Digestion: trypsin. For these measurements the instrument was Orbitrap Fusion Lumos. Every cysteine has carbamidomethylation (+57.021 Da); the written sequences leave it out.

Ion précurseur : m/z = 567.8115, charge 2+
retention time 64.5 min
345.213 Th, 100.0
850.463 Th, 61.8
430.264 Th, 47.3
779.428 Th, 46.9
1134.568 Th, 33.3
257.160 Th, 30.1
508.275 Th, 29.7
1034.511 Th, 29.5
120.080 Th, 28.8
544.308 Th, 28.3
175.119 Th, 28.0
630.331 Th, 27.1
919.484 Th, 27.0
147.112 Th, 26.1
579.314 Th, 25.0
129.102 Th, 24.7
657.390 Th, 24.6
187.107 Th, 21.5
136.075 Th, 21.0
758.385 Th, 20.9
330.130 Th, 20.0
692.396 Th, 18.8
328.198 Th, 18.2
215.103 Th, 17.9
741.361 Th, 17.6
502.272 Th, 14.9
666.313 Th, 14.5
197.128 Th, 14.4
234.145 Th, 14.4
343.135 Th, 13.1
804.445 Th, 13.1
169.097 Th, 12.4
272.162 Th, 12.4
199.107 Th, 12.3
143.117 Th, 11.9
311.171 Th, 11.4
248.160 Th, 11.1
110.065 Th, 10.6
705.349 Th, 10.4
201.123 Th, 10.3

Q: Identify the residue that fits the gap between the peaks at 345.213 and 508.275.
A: That is a gap of 163.062, so it matches tyrosine (Y) (residue mass 163.063).

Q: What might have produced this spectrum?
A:
1) GGGLASLAYPTK: high

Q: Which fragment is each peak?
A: 129.102 -> y1-H2O | 136.075 -> immonium Y | 147.112 -> y1 | 248.160 -> y2 | 272.162 -> internal LAS | 345.213 -> y3 | 502.272 -> y10-NH3++ | 508.275 -> y4 | 579.314 -> y5 | 692.396 -> y6 | 779.428 -> y7 | 850.463 -> y8

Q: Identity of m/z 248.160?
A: The annotation at m/z 248.160 is y2, which stands for the last 2 residues (TK), charge 1+.

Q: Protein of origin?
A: Glycerate kinase (g.9172, A0A1B6G9P7, Cuerna arida), residues 8 to 19.

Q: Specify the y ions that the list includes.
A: y1, y2, y3, y4, y5, y6, y7 and y8.

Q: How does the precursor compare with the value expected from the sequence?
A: Theoretical m/z 567.8113; mass error +0.3 ppm.